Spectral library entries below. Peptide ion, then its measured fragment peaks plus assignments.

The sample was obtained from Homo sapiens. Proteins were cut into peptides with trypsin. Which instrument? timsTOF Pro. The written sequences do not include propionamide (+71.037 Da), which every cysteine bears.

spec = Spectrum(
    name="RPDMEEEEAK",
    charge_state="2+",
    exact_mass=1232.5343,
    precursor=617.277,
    peakList={201.123: (13, "y(2)-NH3"), 213.086: 14, 254.162: (12, "b(2)"), 268.137: 15, 295.143: 23, 329.184: (13, "y(3)-H2O"), 351.192: 22, 354.138: 17, 370.192: 14, 395.180: 13, 414.211: 14, 421.638: 13, 428.196: 14, 439.198: 13, 443.739: 27, 444.190: (15, "b(7) 2+"), 453.250: 13, 470.730: 13, 473.219: 17, 480.731: 19, 494.696: 13, 498.258: 13, 513.695: 13, 520.694: 17, 539.798: 15, 550.219: 28, 551.780: 17, 572.753: 16, 573.302: 18, 575.811: 14, 585.272: 13, 586.779: 18, 588.250: (13, "y(5)-NH3"), 590.824: 45, 593.741: 18, 599.789: 18, 606.278: 13, 608.773: (23, "p-NH3 2+"), 609.238: 14, 609.770: 26, 629.271: (35, "b(5)"), 639.325: 16, 679.335: 13, 693.833: 25, 757.348: 26, 758.318: (21, "b(6)"), 759.315: 29, 782.350: 18, 819.408: 13, 860.363: 21, 865.363: (33, "y(7)"), 867.353: 14, 868.459: 18, 888.338: 14, 888.367: 24, 931.415: 21, 945.439: 16, 959.478: 17, 986.528: 14, 988.390: 18, 1016.406: (100, "b(8)"), 1019.423: 14, 1062.421: 12, 1087.428: (38, "b(9)")}
)
Certainty: 0.99